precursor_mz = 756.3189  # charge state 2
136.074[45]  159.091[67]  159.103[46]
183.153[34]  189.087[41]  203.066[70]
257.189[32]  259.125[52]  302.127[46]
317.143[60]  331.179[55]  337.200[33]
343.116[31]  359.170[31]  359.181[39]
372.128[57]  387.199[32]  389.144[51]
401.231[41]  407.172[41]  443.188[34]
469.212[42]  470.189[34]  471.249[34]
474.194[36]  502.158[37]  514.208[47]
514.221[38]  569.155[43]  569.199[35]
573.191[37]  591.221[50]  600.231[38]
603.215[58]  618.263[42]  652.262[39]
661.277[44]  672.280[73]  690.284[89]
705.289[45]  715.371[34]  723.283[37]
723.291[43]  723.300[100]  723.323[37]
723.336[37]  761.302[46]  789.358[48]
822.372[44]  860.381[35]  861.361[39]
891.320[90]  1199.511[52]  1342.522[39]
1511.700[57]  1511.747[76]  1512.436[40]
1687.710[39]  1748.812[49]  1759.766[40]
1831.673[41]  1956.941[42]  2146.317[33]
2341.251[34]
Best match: VTDDGMAVATGSWDS
Probability: 0.60
Neutral mass: 1510.623 Da
What each peak is:
136.074[45][n/a]  159.091[67][immonium W]  159.103[46][n/a]
183.153[34][n/a]  189.087[41][n/a]  203.066[70][y2-H2O]
257.189[32][n/a]  259.125[52][n/a]  302.127[46][n/a]
317.143[60][n/a]  331.179[55][n/a]  337.200[33][n/a]
343.116[31][n/a]  359.170[31][n/a]  359.181[39][n/a]
372.128[57][n/a]  387.199[32][n/a]  389.144[51][y3-H2O]
401.231[41][n/a]  407.172[41][n/a]  443.188[34][n/a]
469.212[42][n/a]  470.189[34][b5-H2O]  471.249[34][n/a]
474.194[36][n/a]  502.158[37][n/a]  514.208[47][n/a]
514.221[38][n/a]  569.155[43][n/a]  569.199[35][n/a]
573.191[37][n/a]  591.221[50][n/a]  600.231[38][n/a]
603.215[58][n/a]  618.263[42][n/a]  652.262[39][y6]
661.277[44][n/a]  672.280[73][b7-H2O]  690.284[89][b7]
705.289[45][y7-H2O]  715.371[34][n/a]  723.283[37][n/a]
723.291[43][y7]  723.300[100][n/a]  723.323[37][n/a]
723.336[37][n/a]  761.302[46][n/a]  789.358[48][b8]
822.372[44][y8]  860.381[35][b9]  861.361[39][n/a]
891.320[90][n/a]  1199.511[52][n/a]  1342.522[39][n/a]
1511.700[57][n/a]  1511.747[76][n/a]  1512.436[40][n/a]
1687.710[39][n/a]  1748.812[49][n/a]  1759.766[40][n/a]
1831.673[41][n/a]  1956.941[42][n/a]  2146.317[33][n/a]
2341.251[34][n/a]

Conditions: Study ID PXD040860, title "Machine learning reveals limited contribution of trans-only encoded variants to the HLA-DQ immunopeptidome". The sample was prepared from Homo sapiens. The sample: run type: fraction series; strain: IHW09090; material: HLA-homozygous B lymphoblastoid cells; medium: RPMI with 15% fetal bovine serum and sodium pyruvate; extract: HLA-DQ-bound peptides (SPVL3 antibody affinity eluate); fraction: RP-HPLC fraction 21. Note that the peptides were measured with no protease digestion. Spectra were acquired on TripleTOF 5600.